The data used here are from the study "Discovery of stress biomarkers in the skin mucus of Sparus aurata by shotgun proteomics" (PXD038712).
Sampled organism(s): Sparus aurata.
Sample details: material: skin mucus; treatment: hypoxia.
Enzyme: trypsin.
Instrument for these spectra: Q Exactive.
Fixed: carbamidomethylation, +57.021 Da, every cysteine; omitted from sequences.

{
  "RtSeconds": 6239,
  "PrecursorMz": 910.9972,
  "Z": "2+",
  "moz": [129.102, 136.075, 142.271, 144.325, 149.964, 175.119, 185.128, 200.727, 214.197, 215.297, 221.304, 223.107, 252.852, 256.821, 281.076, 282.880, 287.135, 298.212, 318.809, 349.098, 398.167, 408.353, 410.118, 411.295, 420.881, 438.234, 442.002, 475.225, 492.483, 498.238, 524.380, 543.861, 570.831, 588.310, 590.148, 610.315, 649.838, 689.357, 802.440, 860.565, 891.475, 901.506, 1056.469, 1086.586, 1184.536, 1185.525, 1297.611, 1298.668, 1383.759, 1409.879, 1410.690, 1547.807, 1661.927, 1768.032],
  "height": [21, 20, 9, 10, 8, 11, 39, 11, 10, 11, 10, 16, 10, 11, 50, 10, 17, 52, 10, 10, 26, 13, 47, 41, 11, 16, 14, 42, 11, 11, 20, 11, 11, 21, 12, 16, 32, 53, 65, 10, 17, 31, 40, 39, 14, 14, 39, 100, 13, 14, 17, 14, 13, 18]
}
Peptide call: LLAILQHSTQVEPSER
Assignment confidence: very likely
PTMs: none; Share of listed intensity explained: 16%; Cleavages seen: 4 of 15; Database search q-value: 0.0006; Species: Sparus aurata; Precursor neutral mass: 1819.980 Da
Ions assigned: 175.119 is y1; 287.135 is y2-NH3; 298.212 is b3; 411.295 is b4; 524.380 is b5; 1297.611 is y11; 1410.690 is y12